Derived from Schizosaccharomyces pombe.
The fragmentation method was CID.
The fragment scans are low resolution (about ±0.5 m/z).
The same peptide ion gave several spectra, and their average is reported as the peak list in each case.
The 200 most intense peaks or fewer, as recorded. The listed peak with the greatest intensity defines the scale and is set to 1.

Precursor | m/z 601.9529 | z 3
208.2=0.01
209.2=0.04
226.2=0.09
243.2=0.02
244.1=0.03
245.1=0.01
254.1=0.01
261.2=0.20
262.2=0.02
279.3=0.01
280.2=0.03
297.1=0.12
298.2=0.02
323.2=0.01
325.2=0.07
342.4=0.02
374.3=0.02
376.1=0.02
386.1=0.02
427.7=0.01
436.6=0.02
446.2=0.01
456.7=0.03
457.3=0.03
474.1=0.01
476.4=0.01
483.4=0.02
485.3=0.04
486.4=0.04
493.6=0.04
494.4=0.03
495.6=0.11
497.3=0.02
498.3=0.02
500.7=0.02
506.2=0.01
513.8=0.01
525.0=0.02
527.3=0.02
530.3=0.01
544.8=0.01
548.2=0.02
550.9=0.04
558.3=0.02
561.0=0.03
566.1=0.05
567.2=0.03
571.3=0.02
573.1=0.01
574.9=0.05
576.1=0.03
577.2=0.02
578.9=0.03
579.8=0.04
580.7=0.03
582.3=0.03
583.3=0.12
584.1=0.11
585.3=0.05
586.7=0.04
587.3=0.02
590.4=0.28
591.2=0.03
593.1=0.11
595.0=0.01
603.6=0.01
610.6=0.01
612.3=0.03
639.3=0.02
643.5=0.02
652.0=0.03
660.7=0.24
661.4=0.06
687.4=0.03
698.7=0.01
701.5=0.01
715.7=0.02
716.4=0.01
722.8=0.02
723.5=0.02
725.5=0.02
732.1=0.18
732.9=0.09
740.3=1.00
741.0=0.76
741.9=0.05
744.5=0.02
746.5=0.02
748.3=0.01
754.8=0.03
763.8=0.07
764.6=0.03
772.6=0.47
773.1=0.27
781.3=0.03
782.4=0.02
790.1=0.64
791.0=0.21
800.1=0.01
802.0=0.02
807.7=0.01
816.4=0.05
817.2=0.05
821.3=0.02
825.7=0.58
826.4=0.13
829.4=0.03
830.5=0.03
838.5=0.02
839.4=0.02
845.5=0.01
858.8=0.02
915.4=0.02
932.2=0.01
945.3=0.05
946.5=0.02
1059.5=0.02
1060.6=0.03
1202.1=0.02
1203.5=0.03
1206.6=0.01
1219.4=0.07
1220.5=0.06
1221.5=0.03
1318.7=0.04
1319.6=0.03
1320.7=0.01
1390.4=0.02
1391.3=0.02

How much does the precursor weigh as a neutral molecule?
1802.837 Da, which is the difference m/z − 1.00728 multiplied by 3.

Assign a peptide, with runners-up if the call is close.
GPAVC(+57.02)NGYLNRPEDNK
Est. probability: 99%
Could also be: none

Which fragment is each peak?
b3 = 226.2 | y2 = 261.2 | a4 = 297.1 | b4 = 325.2 | y3 = 376.1 | b5 = 485.3 | y9^2+ = 574.9 | b6-NH3 = 582.3 | y15^3+ = 583.3 | b11-H2O^2+ = 593.1 | b7-NH3 = 639.3 | y11^2+ = 660.7 | y12^2+ = 740.3 | b14^2+ = 772.6 | y13^2+ = 790.1 | y14^2+ = 825.7 | b15^2+ = 829.4

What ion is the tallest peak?
It is y12^2+ at m/z 740.3: the last 12 residues (CNGYLNRPEDNK), charge 2+.

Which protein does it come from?
Long-chain-fatty-acid--CoA ligase 2 (lcf2, Q9P7D7), residues 497 to 512.

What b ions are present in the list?
b3, b4, b5, b14 and b15.